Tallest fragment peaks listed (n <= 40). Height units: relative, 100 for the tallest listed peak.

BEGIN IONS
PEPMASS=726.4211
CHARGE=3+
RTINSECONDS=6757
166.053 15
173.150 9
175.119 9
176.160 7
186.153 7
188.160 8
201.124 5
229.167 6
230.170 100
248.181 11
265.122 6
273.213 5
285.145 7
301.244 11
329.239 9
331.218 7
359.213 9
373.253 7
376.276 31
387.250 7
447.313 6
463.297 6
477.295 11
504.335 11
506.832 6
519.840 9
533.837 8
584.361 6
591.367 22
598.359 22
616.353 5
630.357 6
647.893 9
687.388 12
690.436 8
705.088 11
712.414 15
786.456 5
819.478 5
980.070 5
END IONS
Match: [TMT6plex]-EGK[TMT6plex]PM[Oxidation]IEVEVSGAK[TMT6plex]
Confidence: firm
Mods: a TMT 6/10/11-plex tag on the N-terminus, a TMT 6/10/11-plex tag on K3, oxidation on M5 and a TMT 6/10/11-plex tag on K14 | Elemental formula: C87[13C]12H168N19[15N]3O29S | Theoretical neutral mass: 2176.2382 Da | Precursor mass error: +1.5 ppm | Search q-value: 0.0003 | Observed mass: 2176.241 Da | Residues the ladder does not order: G2-K3, P4-E7
Ions assigned: 230.170 -> cleaved tag | 331.218 -> a1 | 359.213 -> b1 | 376.276 -> y1 | 387.250 -> b3++ | 447.313 -> y2 | 504.335 -> y3 | 591.367 -> y4 | 630.357 -> b7++ | 690.436 -> y5 | 705.088 -> prec-CH4SO+++ | 819.478 -> y6

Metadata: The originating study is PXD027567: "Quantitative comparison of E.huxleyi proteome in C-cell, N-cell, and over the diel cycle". Organism(s): Emiliania huxleyi. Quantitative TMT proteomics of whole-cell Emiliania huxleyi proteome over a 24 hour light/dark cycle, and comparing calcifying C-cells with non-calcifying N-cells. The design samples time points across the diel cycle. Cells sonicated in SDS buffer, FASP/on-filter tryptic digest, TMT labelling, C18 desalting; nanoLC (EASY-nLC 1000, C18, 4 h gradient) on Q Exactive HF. Protein cleavage by trypsin. Which instrument and fragmentation? Q Exactive HF and HCD.